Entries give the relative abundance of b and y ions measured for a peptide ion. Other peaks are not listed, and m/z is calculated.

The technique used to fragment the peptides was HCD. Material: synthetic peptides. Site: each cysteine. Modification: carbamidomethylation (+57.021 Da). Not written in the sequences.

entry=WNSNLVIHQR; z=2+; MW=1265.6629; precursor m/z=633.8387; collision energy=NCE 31
# m/z	Rel. Int.	assignment
175.119	22	y1
301.130	22	b2
303.178	37	y2
383.240	3	y6^2+
388.162	9	b3
440.236	56	y3
483.778	21	y8^2+
502.204	5	b4
540.799	19	y9^2+
546.783	6	b9^2+
553.320	85	y4
615.289	5	b5
652.389	79	y5
714.357	5	b6
765.473	33	y6
879.516	34	y7
964.500	3	b8
966.548	100	y8
1080.591	40	y9
1092.558	8	b9

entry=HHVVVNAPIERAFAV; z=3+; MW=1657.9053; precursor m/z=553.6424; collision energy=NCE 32
# m/z	Rel. Int.	assignment
118.086	20	y1
189.123	15	y2
237.135	10	b4^2+
275.125	40	b2
286.669	9	b5^2+
343.690	49	b6^2+
374.194	25	b3
379.209	26	b7^2+
427.735	1	b8^2+
451.758	47	y8^2+
473.262	43	b4
487.277	2	y9^2+
563.330	8	y5
572.330	34	b5
593.833	1	y11^2+
626.849	3	b11^2+
662.368	8	b12^2+
686.373	40	b6
692.373	32	y6
735.902	11	b13^2+
757.410	35	b7
771.420	10	b14^2+
805.457	32	y7
902.509	100	y8
973.547	7	y9
1087.589	4	y10

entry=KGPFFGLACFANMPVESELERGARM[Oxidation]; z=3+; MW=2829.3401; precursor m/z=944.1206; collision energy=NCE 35
# m/z	Rel. Int.	assignment
166.053	45	y1
186.124	20	b2
303.661	35	y5^2+
424.724	20	y7^2+
430.245	30	b4
489.747	5	b9^2+
532.761	35	y9^2+
563.281	10	b10^2+
577.313	50	b5
598.800	10	b11^2+
634.335	15	b6
655.821	10	b12^2+
695.343	25	y12^2+
721.341	10	b13^2+
747.419	30	b7
760.863	10	y13^2+
817.885	15	y14^2+
818.456	30	b8
853.403	35	y15^2+
926.938	25	y16^2+
927.439	30	b17^2+
978.487	20	b9
1006.953	50	y17^2+
1042.472	70	y18^2+
1099.014	25	y19^2+
1125.555	10	b10
1127.524	100	y20^2+
1201.058	45	y21^2+
1274.593	15	y22^2+
1310.635	15	b12
1351.630	15	y24^2+

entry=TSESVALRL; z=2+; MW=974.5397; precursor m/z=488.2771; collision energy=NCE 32
# m/z	Rel. Int.	assignment
132.102	7	y1
189.087	39	b2
286.200	1	y5^2+
288.203	12	y2
318.130	4	b3
401.287	17	y3
405.162	3	b4
472.324	66	y4
571.393	34	y5
658.425	100	y6
787.467	82	y7
874.499	22	y8

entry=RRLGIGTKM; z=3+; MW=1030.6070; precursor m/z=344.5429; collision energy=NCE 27
# m/z	Rel. Int.	assignment
150.058	41	y1
157.108	2	b2^2+
242.161	1	b4^2+
278.153	3	y2
298.703	1	b5^2+
313.210	12	b2
327.214	9	b6^2+
377.738	30	b7^2+
436.222	3	y4
441.785	100	b8^2+

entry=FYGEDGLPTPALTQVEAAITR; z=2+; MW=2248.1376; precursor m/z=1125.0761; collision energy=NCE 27
# m/z	Rel. Int.	assignment
175.119	2	y1
276.167	5	y2
311.139	4	b2
368.160	3	b3
389.251	4	y3
460.288	4	y4
497.203	5	b4
531.325	5	y5
612.230	8	b5
635.362	8	y12^2+
660.367	6	y6
669.251	4	b6
734.412	12	y14^2+
759.436	4	y7
782.336	28	b7
790.954	3	y15^2+
887.495	4	y8
970.010	2	y19^2+
980.436	6	b9
988.542	9	y9
1101.626	5	y10
1172.663	1	y11
1269.716	30	y12
1370.764	3	y13
1467.817	100	y14
1580.901	1	y15
1637.922	3	y16
1752.949	2	y17

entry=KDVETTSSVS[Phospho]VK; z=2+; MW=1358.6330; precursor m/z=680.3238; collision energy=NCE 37
# m/z	Rel. Int.	assignment
147.113	100	y1
244.129	79	b2
246.181	36	y2
343.198	54	b3
413.180	14	y3
472.240	18	b4
573.288	14	b5
674.336	18	b6
761.368	14	b7
848.400	21	b8
1116.518	21	y10

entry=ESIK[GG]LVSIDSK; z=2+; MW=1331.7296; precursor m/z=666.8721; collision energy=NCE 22
# m/z	Rel. Int.	assignment
147.113	9	y1
217.082	5	b2
234.145	35	y2
330.166	5	b3
349.172	29	y3
462.256	10	y4
502.293	14	y8^2+
549.288	100	y5
550.303	9	b9^2+
558.835	52	y9^2+
572.304	12	b4
602.351	9	y10^2+
648.356	56	y6
685.388	17	b5
761.440	64	y7
784.456	33	b6
984.572	8	b8
1003.578	33	y8
1099.599	17	b9

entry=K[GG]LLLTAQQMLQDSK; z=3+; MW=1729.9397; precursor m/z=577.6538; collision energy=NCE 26
# m/z	Rel. Int.	assignment
147.113	4	y1
234.145	21	y2
239.119	2	y4^2+
295.661	4	y5^2+
342.226	4	b5^2+
349.172	20	y3
356.229	11	b2
361.181	7	y6^2+
377.745	12	b6^2+
425.210	8	y7^2+
441.774	21	b7^2+
469.313	19	b3
477.230	34	y4
489.240	12	y8^2+
505.803	23	b8^2+
571.324	7	b9^2+
575.282	4	y10^2+
582.397	29	b4
590.314	78	y5
627.866	3	b10^2+
631.824	3	y11^2+
683.445	51	b5
721.355	100	y6
754.482	56	b6
849.413	79	y7
882.541	24	b7
977.472	14	y8
1010.599	16	b8
1048.509	4	y9
1141.640	5	b9
1149.557	2	y10

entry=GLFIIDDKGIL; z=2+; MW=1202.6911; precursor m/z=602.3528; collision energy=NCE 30
# m/z	Rel. Int.	assignment
132.102	23	y1
171.113	18	b2
245.186	2	y2
318.181	96	b3
430.302	8	y4
431.265	21	b4
517.300	3	y9^2+
544.349	4	b5
545.329	15	y5
660.356	42	y6
773.440	100	y7
886.524	33	y8
902.498	12	b8
959.520	29	b9
1033.593	11	y9
1072.604	13	b10

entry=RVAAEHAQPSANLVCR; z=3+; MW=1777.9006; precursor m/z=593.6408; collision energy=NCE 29
# m/z	Rel. Int.	assignment
175.119	3	y1
332.680	52	b6^2+
335.150	3	y2
368.198	42	b7^2+
398.251	2	b4
432.228	92	b8^2+
434.218	5	y3
458.737	31	y8^2+
480.754	1	b9^2+
522.766	1	y9^2+
524.270	3	b10^2+
527.294	24	b5
547.302	3	y4
559.789	1	b11^2+
616.810	3	b12^2+
626.814	2	y11^2+
661.345	7	y5
664.353	13	b6
673.352	3	b13^2+
732.382	8	y6
735.390	19	b7
819.414	12	y7
863.448	18	b8
916.467	100	y8
1044.526	9	y9
1115.563	5	y10

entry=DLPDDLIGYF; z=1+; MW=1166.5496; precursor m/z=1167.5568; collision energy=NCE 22
# m/z	Rel. Int.	assignment
229.118	2	b2
326.171	2	b3
329.150	3	y2
386.171	2	y3
441.198	29	b4
499.255	9	y4
556.225	15	b5
612.339	5	y5
669.309	100	b6
727.366	1	y6
782.393	63	b7
839.415	30	b8
939.446	45	y8
1002.478	49	b9